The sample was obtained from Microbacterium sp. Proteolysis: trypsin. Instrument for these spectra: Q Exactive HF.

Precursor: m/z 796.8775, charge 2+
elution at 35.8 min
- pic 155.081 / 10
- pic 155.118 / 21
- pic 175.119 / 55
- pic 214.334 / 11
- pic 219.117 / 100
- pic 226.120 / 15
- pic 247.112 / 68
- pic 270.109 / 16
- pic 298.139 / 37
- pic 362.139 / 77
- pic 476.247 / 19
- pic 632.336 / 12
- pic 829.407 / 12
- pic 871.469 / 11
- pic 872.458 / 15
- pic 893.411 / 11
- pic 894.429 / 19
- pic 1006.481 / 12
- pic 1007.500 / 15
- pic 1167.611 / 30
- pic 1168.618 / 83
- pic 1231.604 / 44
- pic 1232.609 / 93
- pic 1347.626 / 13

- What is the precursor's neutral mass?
  Mass (neutral) 1591.740 Da, computed as (m/z − 1.00728) × 2.

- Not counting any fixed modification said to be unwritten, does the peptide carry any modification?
  Yes. Modification list: oxidation on M1 and oxidation on M9.

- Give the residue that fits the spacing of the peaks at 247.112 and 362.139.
  The step is 115.027; aspartate (D) has residue mass 115.027 and matches it.

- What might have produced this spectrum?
  M[+15.9949]VDPGALNM[+15.9949]GVTAER
Posterior probability: 99%

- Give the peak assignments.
  - 175.119: y1
- 476.247: y4
- 632.336: y6
- 893.411: y8
- 1006.481: y9
- 1231.604: y12
- 247.112: b2
- 362.139: b3
- 1167.611: y12-CH4SO
- 298.139: b3-CH4SO
- 219.117: a2
- 155.081: internal-PG
- 226.120: internal-PGA
- 270.109: internal-DPG

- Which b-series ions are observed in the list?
  b2 and b3.